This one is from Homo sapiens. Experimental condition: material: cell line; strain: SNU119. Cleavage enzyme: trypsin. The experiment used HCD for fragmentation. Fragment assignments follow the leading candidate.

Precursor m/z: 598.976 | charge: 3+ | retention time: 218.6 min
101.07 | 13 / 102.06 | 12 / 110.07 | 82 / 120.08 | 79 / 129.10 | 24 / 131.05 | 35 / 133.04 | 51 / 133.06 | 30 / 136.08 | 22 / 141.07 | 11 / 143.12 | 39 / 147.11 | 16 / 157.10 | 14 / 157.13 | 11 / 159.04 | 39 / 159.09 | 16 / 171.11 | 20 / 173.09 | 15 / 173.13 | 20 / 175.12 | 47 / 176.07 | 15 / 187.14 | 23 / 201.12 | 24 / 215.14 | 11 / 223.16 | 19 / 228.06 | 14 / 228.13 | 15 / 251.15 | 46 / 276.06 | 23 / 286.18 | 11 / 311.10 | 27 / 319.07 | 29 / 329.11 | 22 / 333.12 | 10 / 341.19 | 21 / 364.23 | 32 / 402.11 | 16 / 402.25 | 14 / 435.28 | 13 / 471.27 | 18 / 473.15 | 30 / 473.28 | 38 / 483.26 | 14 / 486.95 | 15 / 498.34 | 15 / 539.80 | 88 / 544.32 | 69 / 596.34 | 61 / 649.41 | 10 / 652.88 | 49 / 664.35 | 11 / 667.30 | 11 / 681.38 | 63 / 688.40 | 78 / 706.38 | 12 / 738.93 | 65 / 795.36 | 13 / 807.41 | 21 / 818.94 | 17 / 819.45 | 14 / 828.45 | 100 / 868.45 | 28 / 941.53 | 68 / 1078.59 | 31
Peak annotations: 175.12 is y1, 402.25 is y3, 473.28 is y4, 544.32 is y5, 681.38 is y6, 341.19 is y6 2+, 828.45 is y7, 941.53 is y8, 471.27 is y8 2+, 1078.59 is y9, 539.80 is y9 2+, 596.34 is y10 2+, 652.88 is y11 2+, 688.40 is y12 2+, 738.93 is y13 2+, 818.94 is y14 2+, 159.04 is b1, 319.07 is b2, 664.35 is y6-NH3, 402.11 is b3-H2O, 473.15 is b4-H2O, 131.05 is a1, 143.12 is int. AV-CO, 171.11 is int. AV, 173.09 is int. TA, 223.16 is int. LH-CO, 228.13 is int. VQ, 251.15 is int. LH, 333.12 is int. C[Carbamidomethyl]TA, 364.23 is int. LLH, 101.07 is imm(Q), 110.07 is imm(H), 120.08 is imm(F), 133.04 is imm(C(cam))
Best hit: [Carbamyl]-DC[Carbamidomethyl]TALLHLFHAAVQR
Confidence in the match: almost certain
Bonds covered: 13 of 14 | Protein match: FAD synthase (FLAD1, Q8NFF5) | Taxon: Homo sapiens | Measured neutral mass: 1793.906 Da | Residues whose order the peaks leave open: V13-Q14